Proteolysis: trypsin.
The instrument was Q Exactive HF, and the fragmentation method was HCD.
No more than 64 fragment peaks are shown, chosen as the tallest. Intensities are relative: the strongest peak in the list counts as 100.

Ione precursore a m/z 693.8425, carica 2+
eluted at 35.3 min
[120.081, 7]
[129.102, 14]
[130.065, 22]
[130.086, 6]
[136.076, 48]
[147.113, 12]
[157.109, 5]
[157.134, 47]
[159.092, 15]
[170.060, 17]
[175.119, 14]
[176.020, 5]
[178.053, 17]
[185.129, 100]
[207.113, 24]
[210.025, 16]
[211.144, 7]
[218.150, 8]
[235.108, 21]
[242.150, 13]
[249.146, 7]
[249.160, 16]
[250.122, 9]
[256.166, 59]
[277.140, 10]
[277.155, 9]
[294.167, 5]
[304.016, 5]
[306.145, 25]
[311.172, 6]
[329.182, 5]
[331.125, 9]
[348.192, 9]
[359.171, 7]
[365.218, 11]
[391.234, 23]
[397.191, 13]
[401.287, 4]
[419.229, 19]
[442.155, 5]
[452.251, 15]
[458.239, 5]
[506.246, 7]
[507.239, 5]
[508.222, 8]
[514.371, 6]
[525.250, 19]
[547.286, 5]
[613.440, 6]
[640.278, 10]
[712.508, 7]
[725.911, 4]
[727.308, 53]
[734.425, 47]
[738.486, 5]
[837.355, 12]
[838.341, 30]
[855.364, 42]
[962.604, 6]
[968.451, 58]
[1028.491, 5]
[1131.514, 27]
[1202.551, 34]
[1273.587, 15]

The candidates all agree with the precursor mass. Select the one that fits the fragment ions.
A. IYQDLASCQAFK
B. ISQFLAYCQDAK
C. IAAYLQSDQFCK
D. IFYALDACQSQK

C, i.e. IAAYLQSDQFCK. Series b and y, matched ions: 4 for A, 5 for B, 14 for C and 2 for D.

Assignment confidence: firm
Fragment annotation: imm. F at 120.081, y(1)-H2O at 129.102, y(1)-NH3 at 130.086, imm. Y at 136.076, y(1) at 147.113, a(2) at 157.134, b(2) at 185.129, internal AY-CO at 207.113, internal AY at 235.108, internal LQ at 242.150, internal YL-CO at 249.160, y(2) at 250.122, b(3) at 256.166, internal YL at 277.155, internal AAY at 306.145, internal LQS-H2O at 311.172, internal LQS at 329.182, internal QSD at 331.125, internal AYL at 348.192, a(4) at 391.234, y(3) at 397.191, b(4) at 419.229, y(4)-H2O at 507.239, y(4)-NH3 at 508.222, y(4) at 525.250, y(5) at 640.278, y(6) at 727.308, y(7)-H2O at 837.355, y(7)-NH3 at 838.341, y(7) at 855.364, y(8) at 968.451, y(9) at 1131.514, y(10) at 1202.551, y(11) at 1273.587